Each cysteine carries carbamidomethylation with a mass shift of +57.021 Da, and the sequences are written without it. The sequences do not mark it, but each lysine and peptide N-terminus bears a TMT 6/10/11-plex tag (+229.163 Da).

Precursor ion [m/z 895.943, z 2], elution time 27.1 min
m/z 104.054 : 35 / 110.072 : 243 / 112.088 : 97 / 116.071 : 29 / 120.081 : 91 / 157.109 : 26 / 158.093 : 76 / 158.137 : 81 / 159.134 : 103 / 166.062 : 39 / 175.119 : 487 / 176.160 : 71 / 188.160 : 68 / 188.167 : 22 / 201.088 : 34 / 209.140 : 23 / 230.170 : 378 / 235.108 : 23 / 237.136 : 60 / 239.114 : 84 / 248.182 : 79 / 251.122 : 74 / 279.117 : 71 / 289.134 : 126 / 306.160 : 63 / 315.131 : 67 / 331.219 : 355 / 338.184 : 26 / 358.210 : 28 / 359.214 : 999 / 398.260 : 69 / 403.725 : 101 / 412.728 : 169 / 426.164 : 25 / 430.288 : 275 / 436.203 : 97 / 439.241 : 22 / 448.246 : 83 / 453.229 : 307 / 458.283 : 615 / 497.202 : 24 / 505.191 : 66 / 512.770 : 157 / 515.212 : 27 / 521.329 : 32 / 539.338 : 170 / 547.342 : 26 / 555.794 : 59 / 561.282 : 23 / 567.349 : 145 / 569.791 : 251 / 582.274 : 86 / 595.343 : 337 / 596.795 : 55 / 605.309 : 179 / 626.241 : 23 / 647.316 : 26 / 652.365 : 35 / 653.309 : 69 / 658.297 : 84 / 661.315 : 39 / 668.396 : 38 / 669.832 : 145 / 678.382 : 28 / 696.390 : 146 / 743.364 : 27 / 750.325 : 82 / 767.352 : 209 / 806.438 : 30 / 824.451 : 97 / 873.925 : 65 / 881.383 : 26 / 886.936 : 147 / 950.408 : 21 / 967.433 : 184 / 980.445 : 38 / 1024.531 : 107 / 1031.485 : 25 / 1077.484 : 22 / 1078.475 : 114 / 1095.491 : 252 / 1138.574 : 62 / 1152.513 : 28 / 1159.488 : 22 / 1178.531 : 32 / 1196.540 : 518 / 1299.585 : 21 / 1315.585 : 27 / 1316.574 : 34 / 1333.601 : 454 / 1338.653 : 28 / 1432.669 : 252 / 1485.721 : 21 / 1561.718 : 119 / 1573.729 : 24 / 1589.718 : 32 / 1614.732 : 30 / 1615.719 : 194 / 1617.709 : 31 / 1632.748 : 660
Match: EVHTQAENAEFMR
Reliability: confident, 99%
Explained intensity: 77%
Bond coverage: 12 of 12
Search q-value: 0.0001
Order not fixed by the main ion series: none
Assignments:
- immonium M, 104.05
- immonium H, 110.07
- immonium R-NH3, 112.09
- immonium F, 120.08
- y1-H2O, 157.11
- y1-NH3, 158.09
- y1, 175.12
- AE internal, 201.09
- VH-CO internal, 209.14
- whole tag, 230.17
- VH internal, 237.14
- HT internal, 239.11
- FM-CO internal, 251.12
- FM internal, 279.12
- y2-NH3, 289.13
- y2, 306.16
- AEN internal, 315.13
- a1, 331.22
- VHT internal, 338.18
- b1, 359.21
- a2, 430.29
- y3-NH3, 436.20
- b6-H2O²⁺, 439.24
- b6²⁺, 448.25
- y3, 453.23
- b2, 458.28
- b7²⁺, 512.77
- b8-NH3²⁺, 561.28
- a3, 567.35
- b8²⁺, 569.79
- y4, 582.27
- b3, 595.34
- b9-NH3²⁺, 596.80
- b9²⁺, 605.31
- y5, 653.31
- y11-H2O²⁺, 658.30
- b10-NH3²⁺, 661.32
- a4, 668.40
- b10²⁺, 669.83
- b4-H2O, 678.38
- b4, 696.39
- b11²⁺, 743.36
- y6-NH3, 750.33
- y6, 767.35
- b5-H2O, 806.44
- b5, 824.45
- precursor-H2O²⁺, 886.94
- y8-NH3, 950.41
- y8, 967.43
- b7, 1024.53
- y9-H2O, 1077.48
- y9-NH3, 1078.48
- y9, 1095.49
- b8, 1138.57
- y10-H2O, 1178.53
- y10, 1196.54
- y11-H2O, 1315.59
- y11-NH3, 1316.57
- y11, 1333.60
- b10, 1338.65
- y12, 1432.67
- b11, 1485.72

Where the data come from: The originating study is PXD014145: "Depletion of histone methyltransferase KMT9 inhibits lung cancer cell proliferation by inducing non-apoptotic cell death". The sample was obtained from Homo sapiens. Sample conditions: strain: A549; material: cells; time: 3 days after transfection; medium: DMEM with 10% fetal calf serum; mixed conditions: siControl and siKMT9alpha knock-down, 4 replicates each. Enzyme: trypsin. The instrument in this experiment was Q Exactive; ions were fragmented by HCD.